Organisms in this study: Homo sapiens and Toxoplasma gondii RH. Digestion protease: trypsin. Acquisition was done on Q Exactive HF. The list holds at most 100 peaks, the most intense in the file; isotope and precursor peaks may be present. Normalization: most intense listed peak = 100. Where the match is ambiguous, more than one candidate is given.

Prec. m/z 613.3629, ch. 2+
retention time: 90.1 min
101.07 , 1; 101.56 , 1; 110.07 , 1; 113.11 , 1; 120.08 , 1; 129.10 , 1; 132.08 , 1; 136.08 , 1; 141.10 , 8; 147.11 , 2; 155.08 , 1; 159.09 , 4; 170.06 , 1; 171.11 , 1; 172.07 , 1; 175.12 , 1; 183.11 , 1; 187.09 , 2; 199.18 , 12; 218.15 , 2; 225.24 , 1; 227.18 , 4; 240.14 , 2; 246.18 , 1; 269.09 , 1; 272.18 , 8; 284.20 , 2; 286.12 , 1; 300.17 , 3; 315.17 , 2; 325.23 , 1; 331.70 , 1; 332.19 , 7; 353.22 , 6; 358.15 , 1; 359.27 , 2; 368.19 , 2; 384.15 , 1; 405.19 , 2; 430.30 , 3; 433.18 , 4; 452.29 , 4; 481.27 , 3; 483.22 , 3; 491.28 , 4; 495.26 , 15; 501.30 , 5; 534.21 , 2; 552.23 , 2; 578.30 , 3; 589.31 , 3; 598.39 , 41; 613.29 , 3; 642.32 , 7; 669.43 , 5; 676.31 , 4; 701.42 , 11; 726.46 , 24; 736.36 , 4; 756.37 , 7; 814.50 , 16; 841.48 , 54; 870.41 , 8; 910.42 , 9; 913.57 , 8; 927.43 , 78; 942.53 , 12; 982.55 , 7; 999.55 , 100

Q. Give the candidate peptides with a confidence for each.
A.
1) LLGTN[+0.9840]GAPAALVK (0.99)

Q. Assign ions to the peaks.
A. 999.55 -> y_11+, 841.48 -> y_9+, 598.39 -> y_6+, 726.46 -> y_8+, 942.53 -> y_10+, 199.18 -> a_2+, 353.22 -> internal-PAAL, 669.43 -> y_7+, 491.28 -> y_11-H2O++, 227.18 -> b_2+, 452.29 -> internal-PAALV, 430.30 -> y_4+, 240.14 -> internal-APA, 147.11 -> y_1+, 284.20 -> b_3+, 359.27 -> y_3+, 246.18 -> y_2+, 129.10 -> y_1-H2O+, 171.11 -> internal-LG

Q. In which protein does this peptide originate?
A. Anonymous antigen-1 (TGVEG_312630, A0A125YHE8, Toxoplasma gondii), residues 2013 to 2025 (shared; other genes: 1).

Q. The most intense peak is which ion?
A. Peak at m/z 999.55, assigned y_11+: the last 11 residues (GTNGAPAALVK), charge 1+.